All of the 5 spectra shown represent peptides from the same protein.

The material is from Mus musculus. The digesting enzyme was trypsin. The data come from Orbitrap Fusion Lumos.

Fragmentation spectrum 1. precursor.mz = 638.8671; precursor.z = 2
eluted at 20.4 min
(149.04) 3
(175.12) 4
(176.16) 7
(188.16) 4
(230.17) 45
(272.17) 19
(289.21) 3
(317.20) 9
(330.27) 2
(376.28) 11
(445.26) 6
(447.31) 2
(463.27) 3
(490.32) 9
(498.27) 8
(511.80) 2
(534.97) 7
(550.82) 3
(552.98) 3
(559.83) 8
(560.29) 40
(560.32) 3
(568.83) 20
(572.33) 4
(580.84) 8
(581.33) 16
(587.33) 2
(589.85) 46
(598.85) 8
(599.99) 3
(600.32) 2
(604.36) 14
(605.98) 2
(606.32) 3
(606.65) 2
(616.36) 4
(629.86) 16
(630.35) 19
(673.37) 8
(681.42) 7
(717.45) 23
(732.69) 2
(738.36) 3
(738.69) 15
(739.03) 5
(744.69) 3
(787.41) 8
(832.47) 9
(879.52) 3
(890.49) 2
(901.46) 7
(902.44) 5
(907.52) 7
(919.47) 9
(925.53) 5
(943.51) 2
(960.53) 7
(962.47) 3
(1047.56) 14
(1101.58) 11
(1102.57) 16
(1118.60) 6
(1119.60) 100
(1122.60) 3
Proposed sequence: (+229.16)-SQDINNK(+229.16)
Estimated probability: 0.99
Marked peaks:
(149.04) 3 (n/a)
(175.12) 4 (n/a)
(176.16) 7 (n/a)
(188.16) 4 (n/a)
(230.17) 45 (cleaved tag)
(272.17) 19 (n/a)
(289.21) 3 (a1)
(317.20) 9 (b1)
(330.27) 2 (n/a)
(376.28) 11 (y1)
(445.26) 6 (b2)
(447.31) 2 (n/a)
(463.27) 3 (n/a)
(490.32) 9 (y2)
(498.27) 8 (n/a)
(511.80) 2 (n/a)
(534.97) 7 (n/a)
(550.82) 3 (n/a)
(552.98) 3 (n/a)
(559.83) 8 (n/a)
(560.29) 40 (b3)
(560.32) 3 (n/a)
(568.83) 20 (n/a)
(572.33) 4 (n/a)
(580.84) 8 (n/a)
(581.33) 16 (n/a)
(587.33) 2 (y3-NH3)
(589.85) 46 (n/a)
(598.85) 8 (n/a)
(599.99) 3 (n/a)
(600.32) 2 (n/a)
(604.36) 14 (y3)
(605.98) 2 (n/a)
(606.32) 3 (n/a)
(606.65) 2 (n/a)
(616.36) 4 (n/a)
(629.86) 16 (precursor-H2O(2+))
(630.35) 19 (precursor-NH3(2+))
(673.37) 8 (b4)
(681.42) 7 (n/a)
(717.45) 23 (y4)
(732.69) 2 (n/a)
(738.36) 3 (n/a)
(738.69) 15 (n/a)
(739.03) 5 (n/a)
(744.69) 3 (n/a)
(787.41) 8 (b5)
(832.47) 9 (y5)
(879.52) 3 (n/a)
(890.49) 2 (n/a)
(901.46) 7 (b6)
(902.44) 5 (n/a)
(907.52) 7 (n/a)
(919.47) 9 (n/a)
(925.53) 5 (n/a)
(943.51) 2 (y6-NH3)
(960.53) 7 (y6)
(962.47) 3 (n/a)
(1047.56) 14 (n/a)
(1101.58) 11 (n/a)
(1102.57) 16 (n/a)
(1118.60) 6 (n/a)
(1119.60) 100 (n/a)
(1122.60) 3 (n/a)

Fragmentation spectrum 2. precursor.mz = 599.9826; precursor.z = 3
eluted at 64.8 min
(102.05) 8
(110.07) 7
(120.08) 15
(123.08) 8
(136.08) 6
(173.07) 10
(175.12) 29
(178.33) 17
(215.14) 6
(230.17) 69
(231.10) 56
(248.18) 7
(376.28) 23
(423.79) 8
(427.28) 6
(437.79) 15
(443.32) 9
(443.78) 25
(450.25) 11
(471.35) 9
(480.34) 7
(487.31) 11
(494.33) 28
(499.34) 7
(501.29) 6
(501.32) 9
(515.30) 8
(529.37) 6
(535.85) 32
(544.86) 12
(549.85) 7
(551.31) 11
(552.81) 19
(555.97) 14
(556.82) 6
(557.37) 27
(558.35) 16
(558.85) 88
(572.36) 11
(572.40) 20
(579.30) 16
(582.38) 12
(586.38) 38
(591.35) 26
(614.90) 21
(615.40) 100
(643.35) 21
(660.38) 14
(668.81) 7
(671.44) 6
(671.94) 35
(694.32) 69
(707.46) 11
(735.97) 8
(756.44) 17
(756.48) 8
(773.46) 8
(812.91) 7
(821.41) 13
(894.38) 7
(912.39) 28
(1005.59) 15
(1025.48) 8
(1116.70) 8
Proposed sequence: (+229.16)-GYEDW(+31.99)LLSEIRR
Estimated probability: 0.90
Marked peaks:
(102.05) 8 (imm(E))
(110.07) 7 (n/a)
(120.08) 15 (n/a)
(123.08) 8 (n/a)
(136.08) 6 (imm(Y))
(173.07) 10 (n/a)
(175.12) 29 (y1)
(178.33) 17 (n/a)
(215.14) 6 (n/a)
(230.17) 69 (cleaved tag)
(231.10) 56 (n/a)
(248.18) 7 (n/a)
(376.28) 23 (n/a)
(423.79) 8 (n/a)
(427.28) 6 (y3-NH3)
(437.79) 15 (n/a)
(443.32) 9 (n/a)
(443.78) 25 (y7(2+))
(450.25) 11 (b2)
(471.35) 9 (n/a)
(480.34) 7 (n/a)
(487.31) 11 (n/a)
(494.33) 28 (n/a)
(499.34) 7 (n/a)
(501.29) 6 (n/a)
(501.32) 9 (n/a)
(515.30) 8 (n/a)
(529.37) 6 (n/a)
(535.85) 32 (n/a)
(544.86) 12 (n/a)
(549.85) 7 (n/a)
(551.31) 11 (a3)
(552.81) 19 (y8(2+))
(555.97) 14 (n/a)
(556.82) 6 (n/a)
(557.37) 27 (n/a)
(558.35) 16 (n/a)
(558.85) 88 (n/a)
(572.36) 11 (n/a)
(572.40) 20 (n/a)
(579.30) 16 (b3)
(582.38) 12 (n/a)
(586.38) 38 (n/a)
(591.35) 26 (n/a)
(614.90) 21 (n/a)
(615.40) 100 (n/a)
(643.35) 21 (y5-NH3)
(660.38) 14 (y5)
(668.81) 7 (n/a)
(671.44) 6 (n/a)
(671.94) 35 (n/a)
(694.32) 69 (b4)
(707.46) 11 (n/a)
(735.97) 8 (n/a)
(756.44) 17 (y6-NH3)
(756.48) 8 (n/a)
(773.46) 8 (y6)
(812.91) 7 (n/a)
(821.41) 13 (n/a)
(894.38) 7 (b5-H2O)
(912.39) 28 (b5)
(1005.59) 15 (n/a)
(1025.48) 8 (b6)
(1116.70) 8 (n/a)

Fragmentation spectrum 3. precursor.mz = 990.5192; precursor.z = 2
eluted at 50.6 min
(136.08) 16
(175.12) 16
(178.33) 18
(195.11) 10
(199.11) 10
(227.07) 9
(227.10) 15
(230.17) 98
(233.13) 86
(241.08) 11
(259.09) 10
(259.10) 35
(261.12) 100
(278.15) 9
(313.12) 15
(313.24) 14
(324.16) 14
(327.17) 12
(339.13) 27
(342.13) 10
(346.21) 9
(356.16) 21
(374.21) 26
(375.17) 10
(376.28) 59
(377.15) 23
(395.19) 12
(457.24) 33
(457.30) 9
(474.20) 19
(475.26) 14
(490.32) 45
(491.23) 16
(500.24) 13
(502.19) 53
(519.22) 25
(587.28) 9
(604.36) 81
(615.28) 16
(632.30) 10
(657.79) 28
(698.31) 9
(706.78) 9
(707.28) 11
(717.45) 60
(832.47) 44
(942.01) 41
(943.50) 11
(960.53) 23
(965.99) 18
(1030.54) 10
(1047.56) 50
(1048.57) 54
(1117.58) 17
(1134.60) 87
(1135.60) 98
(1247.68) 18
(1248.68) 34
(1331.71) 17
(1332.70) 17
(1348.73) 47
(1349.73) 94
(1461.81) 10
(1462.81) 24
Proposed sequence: SGNPYITLSSQDINNK(+229.16)
Estimated probability: 0.99
Marked peaks:
(136.08) 16 (imm(Y))
(175.12) 16 (n/a)
(178.33) 18 (n/a)
(195.11) 10 (n/a)
(199.11) 10 (n/a)
(227.07) 9 (n/a)
(227.10) 15 (n/a)
(230.17) 98 (cleaved tag)
(233.13) 86 (PY-CO internal)
(241.08) 11 (n/a)
(259.09) 10 (n/a)
(259.10) 35 (b3)
(261.12) 100 (PY internal)
(278.15) 9 (n/a)
(313.12) 15 (n/a)
(313.24) 14 (n/a)
(324.16) 14 (n/a)
(327.17) 12 (n/a)
(339.13) 27 (b4-NH3)
(342.13) 10 (n/a)
(346.21) 9 (n/a)
(356.16) 21 (b4)
(374.21) 26 (PYI internal)
(375.17) 10 (NPY internal)
(376.28) 59 (y1)
(377.15) 23 (n/a)
(395.19) 12 (n/a)
(457.24) 33 (n/a)
(457.30) 9 (n/a)
(474.20) 19 (n/a)
(475.26) 14 (PYIT internal)
(490.32) 45 (y2)
(491.23) 16 (a5)
(500.24) 13 (n/a)
(502.19) 53 (b5-NH3)
(519.22) 25 (b5)
(587.28) 9 (n/a)
(604.36) 81 (y3)
(615.28) 16 (b6-NH3)
(632.30) 10 (b6)
(657.79) 28 (n/a)
(698.31) 9 (n/a)
(706.78) 9 (n/a)
(707.28) 11 (n/a)
(717.45) 60 (y4)
(832.47) 44 (y5)
(942.01) 41 (n/a)
(943.50) 11 (y6-NH3)
(960.53) 23 (y6)
(965.99) 18 (n/a)
(1030.54) 10 (y7-NH3)
(1047.56) 50 (y7)
(1048.57) 54 (y7 M+1)
(1117.58) 17 (y8-NH3)
(1134.60) 87 (y8)
(1135.60) 98 (y8 M+1)
(1247.68) 18 (y9)
(1248.68) 34 (n/a)
(1331.71) 17 (y10-NH3)
(1332.70) 17 (n/a)
(1348.73) 47 (y10)
(1349.73) 94 (n/a)
(1461.81) 10 (y11)
(1462.81) 24 (n/a)

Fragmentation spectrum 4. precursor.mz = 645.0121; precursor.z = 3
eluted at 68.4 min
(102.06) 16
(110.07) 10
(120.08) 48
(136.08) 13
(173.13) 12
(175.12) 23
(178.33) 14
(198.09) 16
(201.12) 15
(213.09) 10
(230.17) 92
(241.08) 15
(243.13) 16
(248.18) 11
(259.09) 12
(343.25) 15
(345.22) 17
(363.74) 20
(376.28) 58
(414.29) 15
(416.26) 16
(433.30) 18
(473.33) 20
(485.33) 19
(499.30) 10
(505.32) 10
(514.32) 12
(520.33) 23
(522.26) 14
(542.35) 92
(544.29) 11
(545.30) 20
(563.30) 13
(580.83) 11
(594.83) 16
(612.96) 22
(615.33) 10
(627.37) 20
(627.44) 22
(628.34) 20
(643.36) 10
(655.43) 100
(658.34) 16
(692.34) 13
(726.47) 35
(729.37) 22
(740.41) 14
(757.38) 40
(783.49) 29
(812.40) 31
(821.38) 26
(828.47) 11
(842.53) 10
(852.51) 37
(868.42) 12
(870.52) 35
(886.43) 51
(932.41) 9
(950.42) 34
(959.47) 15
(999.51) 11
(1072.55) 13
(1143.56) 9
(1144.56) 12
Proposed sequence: (+229.16)-LAAGLAGSLEEQ(+0.98)M(+15.99)AGLR
Estimated probability: 0.99
Marked peaks:
(102.06) 16 (imm(E))
(110.07) 10 (n/a)
(120.08) 48 (n/a)
(136.08) 13 (n/a)
(173.13) 12 (n/a)
(175.12) 23 (y1)
(178.33) 14 (n/a)
(198.09) 16 (n/a)
(201.12) 15 (n/a)
(213.09) 10 (n/a)
(230.17) 92 (cleaved tag)
(241.08) 15 (n/a)
(243.13) 16 (n/a)
(248.18) 11 (n/a)
(259.09) 12 (n/a)
(343.25) 15 (b1)
(345.22) 17 (y3)
(363.74) 20 (n/a)
(376.28) 58 (n/a)
(414.29) 15 (b2)
(416.26) 16 (y4)
(433.30) 18 (n/a)
(473.33) 20 (n/a)
(485.33) 19 (b3)
(499.30) 10 (y5-CH4SO)
(505.32) 10 (n/a)
(514.32) 12 (n/a)
(520.33) 23 (n/a)
(522.26) 14 (n/a)
(542.35) 92 (b4)
(544.29) 11 (n/a)
(545.30) 20 (n/a)
(563.30) 13 (y5)
(580.83) 11 (n/a)
(594.83) 16 (n/a)
(612.96) 22 (n/a)
(615.33) 10 (n/a)
(627.37) 20 (n/a)
(627.44) 22 (a5)
(628.34) 20 (y6-CH4SO)
(643.36) 10 (n/a)
(655.43) 100 (b5)
(658.34) 16 (n/a)
(692.34) 13 (y6)
(726.47) 35 (b6)
(729.37) 22 (n/a)
(740.41) 14 (n/a)
(757.38) 40 (y7-CH4SO)
(783.49) 29 (b7)
(812.40) 31 (n/a)
(821.38) 26 (y7)
(828.47) 11 (n/a)
(842.53) 10 (a8)
(852.51) 37 (b8-H2O)
(868.42) 12 (n/a)
(870.52) 35 (b8)
(886.43) 51 (y8-CH4SO)
(932.41) 9 (y8-H2O)
(950.42) 34 (y8)
(959.47) 15 (n/a)
(999.51) 11 (y9-CH4SO)
(1072.55) 13 (n/a)
(1143.56) 9 (y11-CH4SO)
(1144.56) 12 (y11-CH4SO M+1)

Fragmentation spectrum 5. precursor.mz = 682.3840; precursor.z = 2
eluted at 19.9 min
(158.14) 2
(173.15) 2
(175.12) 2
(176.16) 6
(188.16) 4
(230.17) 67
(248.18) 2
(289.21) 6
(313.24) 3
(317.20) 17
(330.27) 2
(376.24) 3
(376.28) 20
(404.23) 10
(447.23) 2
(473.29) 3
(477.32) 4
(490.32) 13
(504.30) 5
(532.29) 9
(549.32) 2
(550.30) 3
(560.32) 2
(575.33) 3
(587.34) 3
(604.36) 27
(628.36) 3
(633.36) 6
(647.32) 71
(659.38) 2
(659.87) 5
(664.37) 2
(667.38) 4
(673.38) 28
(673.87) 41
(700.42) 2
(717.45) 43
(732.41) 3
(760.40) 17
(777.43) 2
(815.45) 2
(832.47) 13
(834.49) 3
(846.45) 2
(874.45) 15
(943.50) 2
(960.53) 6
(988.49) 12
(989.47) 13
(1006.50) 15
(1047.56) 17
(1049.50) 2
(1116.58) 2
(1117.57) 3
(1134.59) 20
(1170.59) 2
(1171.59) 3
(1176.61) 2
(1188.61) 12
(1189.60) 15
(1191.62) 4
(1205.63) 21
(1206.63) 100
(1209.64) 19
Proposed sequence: (+229.16)-SSQDINNK(+229.16)
Estimated probability: 0.99
Marked peaks:
(158.14) 2 (n/a)
(173.15) 2 (n/a)
(175.12) 2 (n/a)
(176.16) 6 (n/a)
(188.16) 4 (n/a)
(230.17) 67 (cleaved tag)
(248.18) 2 (n/a)
(289.21) 6 (a1)
(313.24) 3 (n/a)
(317.20) 17 (b1)
(330.27) 2 (n/a)
(376.24) 3 (a2)
(376.28) 20 (y1)
(404.23) 10 (b2)
(447.23) 2 (n/a)
(473.29) 3 (y2-NH3)
(477.32) 4 (n/a)
(490.32) 13 (y2)
(504.30) 5 (a3)
(532.29) 9 (b3)
(549.32) 2 (n/a)
(550.30) 3 (n/a)
(560.32) 2 (n/a)
(575.33) 3 (n/a)
(587.34) 3 (y3-NH3)
(604.36) 27 (y3)
(628.36) 3 (n/a)
(633.36) 6 (n/a)
(647.32) 71 (b4)
(659.38) 2 (n/a)
(659.87) 5 (n/a)
(664.37) 2 (n/a)
(667.38) 4 (n/a)
(673.38) 28 (precursor-H2O(2+))
(673.87) 41 (precursor-NH3(2+))
(700.42) 2 (y4-NH3)
(717.45) 43 (y4)
(732.41) 3 (a5)
(760.40) 17 (b5)
(777.43) 2 (n/a)
(815.45) 2 (y5-NH3)
(832.47) 13 (y5)
(834.49) 3 (n/a)
(846.45) 2 (a6)
(874.45) 15 (b6)
(943.50) 2 (y6-NH3)
(960.53) 6 (y6)
(988.49) 12 (b7)
(989.47) 13 (n/a)
(1006.50) 15 (n/a)
(1047.56) 17 (y7)
(1049.50) 2 (n/a)
(1116.58) 2 (n/a)
(1117.57) 3 (n/a)
(1134.59) 20 (n/a)
(1170.59) 2 (n/a)
(1171.59) 3 (n/a)
(1176.61) 2 (n/a)
(1188.61) 12 (n/a)
(1189.60) 15 (n/a)
(1191.62) 4 (n/a)
(1205.63) 21 (n/a)
(1206.63) 100 (n/a)
(1209.64) 19 (n/a)

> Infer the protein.
Alpha-actinin-3 (Actn3, O88990).

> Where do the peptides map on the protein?
GYEDWLLSEIRR (390-401), SGNPYITLSSQDINNK (601-616), SSQDINNK (609-616), SQDINNK (610-616), LAAGLAGSLEEQMAGLR (669-685).

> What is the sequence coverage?
Coverage: 45 of 900 residues, 5%.